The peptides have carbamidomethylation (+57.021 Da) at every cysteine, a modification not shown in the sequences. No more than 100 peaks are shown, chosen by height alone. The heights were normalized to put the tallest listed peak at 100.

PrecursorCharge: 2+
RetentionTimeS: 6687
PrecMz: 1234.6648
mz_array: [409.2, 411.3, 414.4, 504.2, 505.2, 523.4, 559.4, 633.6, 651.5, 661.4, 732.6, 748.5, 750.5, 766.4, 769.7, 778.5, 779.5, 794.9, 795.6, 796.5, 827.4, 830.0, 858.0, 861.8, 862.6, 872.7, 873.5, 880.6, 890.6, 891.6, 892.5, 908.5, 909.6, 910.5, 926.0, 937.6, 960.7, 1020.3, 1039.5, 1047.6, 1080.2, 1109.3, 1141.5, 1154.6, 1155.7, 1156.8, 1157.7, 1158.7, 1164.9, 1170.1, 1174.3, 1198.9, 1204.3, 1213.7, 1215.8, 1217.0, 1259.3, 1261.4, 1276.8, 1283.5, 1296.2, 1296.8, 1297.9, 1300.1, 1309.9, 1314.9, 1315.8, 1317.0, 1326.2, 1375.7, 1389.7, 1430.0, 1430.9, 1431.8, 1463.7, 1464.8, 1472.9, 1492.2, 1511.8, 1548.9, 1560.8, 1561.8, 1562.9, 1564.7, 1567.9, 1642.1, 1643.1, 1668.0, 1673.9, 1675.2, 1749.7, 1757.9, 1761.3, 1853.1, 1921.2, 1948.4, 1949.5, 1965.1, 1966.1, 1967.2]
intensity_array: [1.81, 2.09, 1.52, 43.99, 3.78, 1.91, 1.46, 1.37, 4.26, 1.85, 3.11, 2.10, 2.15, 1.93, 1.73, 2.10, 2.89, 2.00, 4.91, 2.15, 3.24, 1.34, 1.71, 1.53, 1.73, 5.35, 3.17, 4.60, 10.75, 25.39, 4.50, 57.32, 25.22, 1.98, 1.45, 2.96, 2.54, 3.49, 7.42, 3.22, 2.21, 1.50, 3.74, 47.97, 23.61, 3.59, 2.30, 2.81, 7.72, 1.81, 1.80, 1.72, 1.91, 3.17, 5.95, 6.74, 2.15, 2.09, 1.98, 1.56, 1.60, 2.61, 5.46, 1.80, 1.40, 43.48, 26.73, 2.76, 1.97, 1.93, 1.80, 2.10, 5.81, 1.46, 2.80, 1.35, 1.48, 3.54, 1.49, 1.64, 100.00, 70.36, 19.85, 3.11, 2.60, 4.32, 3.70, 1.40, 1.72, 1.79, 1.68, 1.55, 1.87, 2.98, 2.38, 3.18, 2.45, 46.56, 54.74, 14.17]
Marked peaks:
y14: 1560.8
y14 isotope: 1561.8
b10: 908.5
b20 isotope: 1966.1
y10: 1154.6
b20: 1965.1
y4: 504.2
b14: 1314.9
b14 isotope: 1315.8
b10-NH3: 891.6
b10 isotope: 909.6
y10 isotope: 1155.7
b10-H2O: 890.6
y9: 1039.5
b13: 1215.8
b9: 795.6
a10: 880.6
b10-NH3 isotope: 892.5
y4 isotope: 505.2
y7: 827.4
y13: 1463.7
b14-H2O: 1296.8
b9 isotope: 796.5
b9-NH3: 778.5
b15: 1430.0
y13 isotope: 1464.8
Match: LIAGPAANSLPPIVDPDPLIPCDL
Chance of being right: 90%
Competing matches: none
Modified residues: only the fixed ones; Calculated mass: 2467.3032 Da; Error: +4.8 ppm; Backbone bonds with an ion: 8 of 23; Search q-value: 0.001; Protein match: Histone acetyltransferase p300 (EP300, Q09472); Location: 1600-1623; Organism: Homo sapiens; Cleavage: one end was not made by the enzyme; Residues whose order the peaks leave open: L1-S9, P12-I13, P16-D17, P18-I20, P21-L24

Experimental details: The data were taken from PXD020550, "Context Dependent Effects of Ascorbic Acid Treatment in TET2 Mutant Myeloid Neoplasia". Sample species: Homo sapiens. Cleaved with trypsin. Instrument and fragmentation method: LTQ Orbitrap Elite, CID. Fragment masses are of low resolution, good to about 0.5 m/z.